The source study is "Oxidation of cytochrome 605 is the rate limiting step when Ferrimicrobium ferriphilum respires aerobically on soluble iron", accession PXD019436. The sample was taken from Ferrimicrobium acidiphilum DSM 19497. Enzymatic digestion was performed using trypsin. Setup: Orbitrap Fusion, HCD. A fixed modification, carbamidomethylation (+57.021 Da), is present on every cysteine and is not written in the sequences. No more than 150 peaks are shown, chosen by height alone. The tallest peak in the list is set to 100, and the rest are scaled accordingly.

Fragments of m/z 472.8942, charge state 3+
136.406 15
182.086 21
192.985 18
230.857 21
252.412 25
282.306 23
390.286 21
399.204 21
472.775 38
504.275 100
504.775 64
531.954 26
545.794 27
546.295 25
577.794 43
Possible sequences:
1. DFM(ox)PIREEHAR, high, 85%
Molecular formula: C60H93N19O19S
Calculated mass: 1415.6616 Da
Share of listed intensity explained: 58%
Bonds covered: 3 of 10
Protein match: Trehalase (FEAC_05640, A0A0D8FX71)
Protein positions: 89-99
Specificity: one end was not made by the enzyme
Interpreted peaks:
mz,ion
399.204,y6 2+
504.275,y8 2+
504.775,y8 2+ isotope
545.794,y9-CH4SO 2+
546.295,y9-CH4SO 2+ isotope
577.794,y9 2+